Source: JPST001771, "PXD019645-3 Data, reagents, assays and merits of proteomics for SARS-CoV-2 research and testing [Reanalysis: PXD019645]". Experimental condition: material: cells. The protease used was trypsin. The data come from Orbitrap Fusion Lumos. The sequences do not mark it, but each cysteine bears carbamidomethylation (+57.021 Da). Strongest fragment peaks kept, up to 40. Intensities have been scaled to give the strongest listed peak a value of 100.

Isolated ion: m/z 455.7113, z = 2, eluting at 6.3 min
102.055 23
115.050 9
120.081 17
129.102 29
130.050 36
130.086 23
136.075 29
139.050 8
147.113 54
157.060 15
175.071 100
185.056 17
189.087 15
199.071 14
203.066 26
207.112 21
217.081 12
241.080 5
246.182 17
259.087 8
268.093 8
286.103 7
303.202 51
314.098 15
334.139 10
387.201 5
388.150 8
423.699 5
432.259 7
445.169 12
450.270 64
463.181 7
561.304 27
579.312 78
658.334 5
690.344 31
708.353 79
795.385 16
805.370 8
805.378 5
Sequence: DSEEFGVK
Reliability: very strong, 99%
Precursor error: +0.1 ppm | Matched intensity: 79% | Residues the ladder does not order: none
Explained peaks: 102.055 = imm(E), 120.081 = imm(F), 129.102 = y1-H2O, 130.086 = y1-NH3, 147.113 = y1, 175.071 = a2, 185.056 = b2-H2O, 189.087 = internal-SE-CO, 199.071 = internal-SE-H2O, 203.066 = b2, 217.081 = internal-SE, 246.182 = y2, 303.202 = y3, 314.098 = b3-H2O, 334.139 = internal-EFG, 432.259 = y4-H2O, 450.270 = y4, 463.181 = internal-EEFG, 561.304 = y5-H2O, 579.312 = y5, 690.344 = y6-H2O, 708.353 = y6, 795.385 = y7